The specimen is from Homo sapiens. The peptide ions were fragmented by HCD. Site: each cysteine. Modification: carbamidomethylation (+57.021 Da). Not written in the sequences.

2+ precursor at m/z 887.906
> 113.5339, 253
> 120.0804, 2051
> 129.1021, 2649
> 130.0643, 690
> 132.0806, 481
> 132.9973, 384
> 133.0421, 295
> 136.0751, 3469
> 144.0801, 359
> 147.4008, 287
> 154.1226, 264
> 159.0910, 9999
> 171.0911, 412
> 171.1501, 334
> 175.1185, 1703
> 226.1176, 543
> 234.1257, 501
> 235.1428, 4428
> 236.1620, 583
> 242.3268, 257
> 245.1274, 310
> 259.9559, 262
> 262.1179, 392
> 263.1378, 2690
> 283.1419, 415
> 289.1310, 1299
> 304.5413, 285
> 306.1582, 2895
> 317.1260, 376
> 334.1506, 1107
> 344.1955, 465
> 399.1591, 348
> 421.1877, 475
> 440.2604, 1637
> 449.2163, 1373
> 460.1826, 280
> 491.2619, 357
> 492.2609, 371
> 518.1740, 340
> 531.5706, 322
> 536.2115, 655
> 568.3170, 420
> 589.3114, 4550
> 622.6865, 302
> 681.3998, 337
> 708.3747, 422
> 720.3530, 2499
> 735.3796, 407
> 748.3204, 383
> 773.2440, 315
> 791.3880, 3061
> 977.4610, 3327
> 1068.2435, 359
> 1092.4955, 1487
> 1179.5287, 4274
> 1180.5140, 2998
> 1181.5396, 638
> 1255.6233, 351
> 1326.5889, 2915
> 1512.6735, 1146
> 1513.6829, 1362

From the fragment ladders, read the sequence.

Given a precursor m/z of 887.906 and a charge of 2+, the neutral mass equals 1773.797 Da.

Start at 19.018 (water plus a proton) and follow the y series from the C-terminus:
y1 175.1185: +156.1007 = R
y2 306.1582: +131.0397 = M
y4 492.2609: +186.1027 = tentatively S + V, order unknown
y5 589.3114: +97.0505 = P
y6 720.3530: +131.0416 = M
y7 791.3880: +71.0350 = A
y8 977.4610: +186.0730 = W
y9 1092.4955: +115.0345 = D
y10 1179.5287: +87.0332 = S
y11 1326.5889: +147.0602 = F
y12 1512.6735: +186.0846 = W
Gap between the last y ion and the whole peptide (MH+): 262.13 = tentatively V + Y, order unknown

The b ladder begins at 1.007 (a proton) and is read from the N-terminus:
b2 263.1378: +262.1305 = tentatively V + Y, order unknown
b3 449.2163: +186.0785 = W

Reading, N- to C-terminus: [gap 262.1305]WFSDWAMP[gap 186.1027]MR (unresolved stretches are given as masses).

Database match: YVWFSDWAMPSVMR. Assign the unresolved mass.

262.1305 = YV (calculated 262.132)
186.1027 = SV (calculated 186.100)
Calculated mass 1773.801 Da; observed 1773.797 Da.

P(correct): 99%
Matched peaks: 159.0910 is Imm-W | 589.3114 is y5 | 235.1428 is a2 | 1179.5287 is y10 | 136.0751 is Imm-Y | 977.4610 is y8 | 791.3880 is y7 | 1326.5889 is y11 | 306.1582 is y2 | 263.1378 is b2 | 720.3530 is y6 | 120.0804 is Imm-F | 175.1185 is y1 | 1092.4955 is y9 | 449.2163 is b3 | 1513.6829 is y12 M+1 | 289.1310 is y2-NH3 | 1512.6735 is y12 | 536.2115 is int. WFSD | 421.1877 is int. WFS | 748.3204 is y12-NH3++ | 492.2609 is y4 | 245.1274 is b2-H2O | 460.1826 is int. SDWA